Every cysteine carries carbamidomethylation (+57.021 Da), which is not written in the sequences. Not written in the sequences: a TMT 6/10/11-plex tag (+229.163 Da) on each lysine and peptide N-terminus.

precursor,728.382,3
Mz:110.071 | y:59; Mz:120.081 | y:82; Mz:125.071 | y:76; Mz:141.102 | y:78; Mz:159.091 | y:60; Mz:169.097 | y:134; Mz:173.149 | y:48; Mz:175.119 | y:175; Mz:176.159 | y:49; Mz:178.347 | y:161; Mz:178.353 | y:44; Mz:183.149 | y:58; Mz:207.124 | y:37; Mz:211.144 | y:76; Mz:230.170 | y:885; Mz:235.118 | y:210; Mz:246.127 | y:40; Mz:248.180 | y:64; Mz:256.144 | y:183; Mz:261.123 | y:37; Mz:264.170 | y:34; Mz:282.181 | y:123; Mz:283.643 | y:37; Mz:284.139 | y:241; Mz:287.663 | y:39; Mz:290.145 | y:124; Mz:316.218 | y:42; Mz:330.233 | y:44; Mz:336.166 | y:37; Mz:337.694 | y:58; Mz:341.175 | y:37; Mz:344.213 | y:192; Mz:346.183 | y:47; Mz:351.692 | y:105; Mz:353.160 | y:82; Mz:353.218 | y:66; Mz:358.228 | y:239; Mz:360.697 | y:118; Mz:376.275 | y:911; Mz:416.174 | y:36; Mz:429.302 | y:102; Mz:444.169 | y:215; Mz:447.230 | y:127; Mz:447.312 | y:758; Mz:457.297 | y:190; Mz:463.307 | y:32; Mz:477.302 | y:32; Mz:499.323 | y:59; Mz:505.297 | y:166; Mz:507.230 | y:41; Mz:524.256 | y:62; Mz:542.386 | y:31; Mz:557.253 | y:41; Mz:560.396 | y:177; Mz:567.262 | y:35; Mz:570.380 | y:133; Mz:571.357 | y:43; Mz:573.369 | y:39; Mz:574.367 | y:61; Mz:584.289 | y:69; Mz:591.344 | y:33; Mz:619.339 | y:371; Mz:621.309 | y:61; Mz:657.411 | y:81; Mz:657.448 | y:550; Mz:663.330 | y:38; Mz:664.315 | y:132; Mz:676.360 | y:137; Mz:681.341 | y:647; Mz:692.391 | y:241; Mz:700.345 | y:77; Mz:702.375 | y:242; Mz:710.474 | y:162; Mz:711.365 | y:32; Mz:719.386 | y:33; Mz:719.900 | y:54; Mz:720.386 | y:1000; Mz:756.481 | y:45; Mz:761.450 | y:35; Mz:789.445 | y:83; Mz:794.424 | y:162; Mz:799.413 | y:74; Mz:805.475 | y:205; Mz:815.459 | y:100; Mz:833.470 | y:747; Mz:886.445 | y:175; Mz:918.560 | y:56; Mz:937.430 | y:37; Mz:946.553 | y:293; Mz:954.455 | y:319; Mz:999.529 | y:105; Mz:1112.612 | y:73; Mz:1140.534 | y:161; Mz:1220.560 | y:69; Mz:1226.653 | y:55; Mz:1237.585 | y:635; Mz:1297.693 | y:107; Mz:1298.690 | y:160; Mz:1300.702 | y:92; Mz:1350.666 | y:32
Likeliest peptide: QFNTLIPWCLPHTGNR
Certainty: 99%
PTMs: only the fixed ones; Chemical formula: C96[13C]4H152N27[15N]O25S; Monoisotopic mass: 2182.1309 Da; Share of listed intensity explained: 57%; Species: Homo sapiens; Neutral mass: 2182.124 Da
Matched peaks: 110.07 (imm. H) | 120.08 (imm. F) | 159.09 (imm. W) | 175.12 (y1) | 183.15 (internal-IP-CO) | 207.12 (internal-PH-CO) | 211.14 (internal-IP) | 230.17 (cleaved tag) | 235.12 (internal-PH) | 256.14 (internal-PW-CO) | 283.64 (y5-H2O++) | 284.14 (internal-PW) | 330.23 (a1) | 336.17 (internal-PHT) | 341.18 (y6++) | 346.18 (y3) | 358.23 (b1) | 444.17 (internal-PWC) | 447.23 (y4) | 477.30 (a2) | 505.30 (b2) | 507.23 (internal-PHTGN) | 557.25 (internal-IPWC) | 567.26 (y5-NH3) | 584.29 (y5) | 591.34 (a3) | 619.34 (b3) | 663.33 (y6-H2O) | 664.32 (y6-NH3) | 681.34 (y6) | 692.39 (a4) | 702.38 (b4-H2O) | 720.39 (b4) | 794.42 (y7) | 805.48 (a5) | 815.46 (b5-H2O) | 833.47 (b5) | 918.56 (a6) | 937.43 (y8-NH3) | 946.55 (b6) | 954.46 (y8) | 1140.53 (y9) | 1220.56 (y10-NH3) | 1237.59 (y10) | 1350.67 (y11)

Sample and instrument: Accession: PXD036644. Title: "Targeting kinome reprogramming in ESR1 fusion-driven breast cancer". Species in the dataset: Homo sapiens and Mus musculus. Cryo-pulverized tumors lysed in 8M urea, LysC/trypsin digested, TMT11 labelled, high-pH RP fractionated (96 to 25 fractions); Fe-NTA phosphopeptide enrichment; Easy-nLC 1200 with Orbitrap Fusion Lumos, HCD. Experimental condition: material: patient-derived xenograft tumor; clinical group: ER-positive breast cancer; fraction: 05. The enzyme used for digestion was trypsin. Ions fragmented via HCD.